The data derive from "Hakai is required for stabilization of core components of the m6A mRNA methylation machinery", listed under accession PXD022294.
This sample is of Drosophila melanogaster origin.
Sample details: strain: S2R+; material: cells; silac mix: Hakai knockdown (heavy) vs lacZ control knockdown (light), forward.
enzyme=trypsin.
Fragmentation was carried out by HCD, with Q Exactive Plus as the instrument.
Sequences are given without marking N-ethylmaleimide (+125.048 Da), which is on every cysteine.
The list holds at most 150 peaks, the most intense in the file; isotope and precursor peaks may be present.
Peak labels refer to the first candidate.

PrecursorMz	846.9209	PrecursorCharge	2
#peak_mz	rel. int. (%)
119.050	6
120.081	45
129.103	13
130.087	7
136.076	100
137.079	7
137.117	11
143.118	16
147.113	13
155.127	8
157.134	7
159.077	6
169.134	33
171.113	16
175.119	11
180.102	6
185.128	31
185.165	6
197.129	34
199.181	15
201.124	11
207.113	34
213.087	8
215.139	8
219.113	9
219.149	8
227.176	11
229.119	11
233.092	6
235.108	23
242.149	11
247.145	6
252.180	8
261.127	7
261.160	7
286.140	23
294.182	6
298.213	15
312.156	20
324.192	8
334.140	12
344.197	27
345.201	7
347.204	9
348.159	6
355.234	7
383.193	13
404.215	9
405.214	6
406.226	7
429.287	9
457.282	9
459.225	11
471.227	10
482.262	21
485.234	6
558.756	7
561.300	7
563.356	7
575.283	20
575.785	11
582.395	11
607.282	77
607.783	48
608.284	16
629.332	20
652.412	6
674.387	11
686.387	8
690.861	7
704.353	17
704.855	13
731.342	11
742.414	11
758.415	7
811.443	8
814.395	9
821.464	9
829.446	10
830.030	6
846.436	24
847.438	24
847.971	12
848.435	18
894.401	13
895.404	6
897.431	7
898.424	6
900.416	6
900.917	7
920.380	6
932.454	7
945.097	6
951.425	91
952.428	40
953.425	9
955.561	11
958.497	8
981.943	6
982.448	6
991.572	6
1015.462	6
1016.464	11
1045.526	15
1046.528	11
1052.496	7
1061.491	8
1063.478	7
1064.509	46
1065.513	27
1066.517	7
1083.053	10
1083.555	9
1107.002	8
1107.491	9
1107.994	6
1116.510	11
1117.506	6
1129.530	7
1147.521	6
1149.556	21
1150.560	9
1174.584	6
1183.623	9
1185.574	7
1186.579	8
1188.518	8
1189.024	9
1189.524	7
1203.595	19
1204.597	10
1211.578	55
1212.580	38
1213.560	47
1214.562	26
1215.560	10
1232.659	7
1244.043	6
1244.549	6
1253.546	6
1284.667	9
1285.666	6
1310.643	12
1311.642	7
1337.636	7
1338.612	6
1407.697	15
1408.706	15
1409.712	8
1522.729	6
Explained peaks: 136.076 -> Y immonium, 951.425 -> y7, 1211.578 -> y9, 1064.509 -> y8, 120.081 -> F immonium, 952.428 -> y7 13C, 1212.580 -> y9 13C, 344.197 -> int(PVF), 1065.513 -> y8 13C, 286.140 -> b3, 482.262 -> b5, 629.332 -> b6, 312.156 -> int(DPV), 704.353 -> y11²⁺, 143.118 -> a2, 171.113 -> b2, 1407.697 -> y11, 1408.706 -> y11 13C, 383.193 -> b4, 147.113 -> y1, 704.855 -> y11²⁺ 13C, 894.401 -> y6, 129.103 -> y1-H2O, 1310.643 -> y10, 742.414 -> b7, 459.225 -> int(DPVF), 731.342 -> y5, 457.282 -> int(PVFI), 953.425 -> y7 13C2, 404.215 -> y3, 1409.712 -> y11 13C2, 1066.517 -> y8 13C2, 137.079 -> Y immonium 13C, 1311.642 -> y10 13C, 130.087 -> y1-NH3, 345.201 -> int(PVF) 13C, 895.404 -> y6 13C, 1522.729 -> y12
Possible identities:
- VADPVFIGYCVQEK (0.99)
Modifications: only the fixed ones | Calculated monoisotopic mass: 1691.8229 Da | Matched intensity: 39% | Cleavages seen: 10 of 13 | Organism: Drosophila melanogaster | Measured neutral mass: 1691.827 Da
Further peaks fit a co-eluting peptide: YASSFGTGIQYSYYHEEDETTFHLVDTAR, charge 4, m/z 847.63; its peaks: 175.119 -> y1, 235.108 -> b2, 347.204 -> y3, 561.300 -> y5, 674.387 -> y6, 811.443 -> y7